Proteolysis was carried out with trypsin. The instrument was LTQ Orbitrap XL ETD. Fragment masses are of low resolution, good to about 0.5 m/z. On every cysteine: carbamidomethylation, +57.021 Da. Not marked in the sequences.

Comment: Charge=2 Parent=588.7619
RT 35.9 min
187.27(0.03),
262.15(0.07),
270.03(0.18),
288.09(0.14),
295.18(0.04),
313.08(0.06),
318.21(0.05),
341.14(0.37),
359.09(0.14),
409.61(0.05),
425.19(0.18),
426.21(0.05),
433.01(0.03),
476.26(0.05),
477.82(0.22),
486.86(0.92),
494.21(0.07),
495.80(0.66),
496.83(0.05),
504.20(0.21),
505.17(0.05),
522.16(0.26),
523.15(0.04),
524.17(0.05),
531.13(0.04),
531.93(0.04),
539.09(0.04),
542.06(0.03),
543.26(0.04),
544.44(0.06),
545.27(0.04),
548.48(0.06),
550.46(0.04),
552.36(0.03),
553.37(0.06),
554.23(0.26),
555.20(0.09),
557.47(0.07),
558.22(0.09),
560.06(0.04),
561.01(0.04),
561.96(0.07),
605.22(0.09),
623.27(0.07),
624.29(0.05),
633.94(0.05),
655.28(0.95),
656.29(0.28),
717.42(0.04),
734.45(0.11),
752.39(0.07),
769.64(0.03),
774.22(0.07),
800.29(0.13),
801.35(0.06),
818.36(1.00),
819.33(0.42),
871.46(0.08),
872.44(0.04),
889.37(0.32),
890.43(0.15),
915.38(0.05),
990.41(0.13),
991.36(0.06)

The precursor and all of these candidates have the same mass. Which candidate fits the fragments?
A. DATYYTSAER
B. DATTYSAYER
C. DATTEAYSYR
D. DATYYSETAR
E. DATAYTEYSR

Answer: E
Tally of matched b and y ions: 6 for A, 8 for B, 8 for C, 7 for D and 17 for E.

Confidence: secure, 99%
Explained peaks: y2 (262.15) | b3-H2O (270.03) | b3 (288.09) | b4-H2O (341.14) | b4 (359.09) | y3 (425.19) | y3 isotope (426.21) | y8-H2O 2+ (486.86) | a5 (494.21) | y8 2+ (495.80) | b5-H2O (504.20) | b5-H2O isotope (505.17) | b5 (522.16) | b5 isotope (523.15) | y4 (554.23) | y4 isotope (555.20) | b6-H2O (605.22) | b6 (623.27) | y5 (655.28) | y5 isotope (656.29) | b7 (752.39) | y6-H2O (800.29) | y6 (818.36) | y6 isotope (819.33) | y7-H2O (871.46) | y7 (889.37) | y7 isotope (890.43) | b8 (915.38) | y8 (990.41) | y8 isotope (991.36)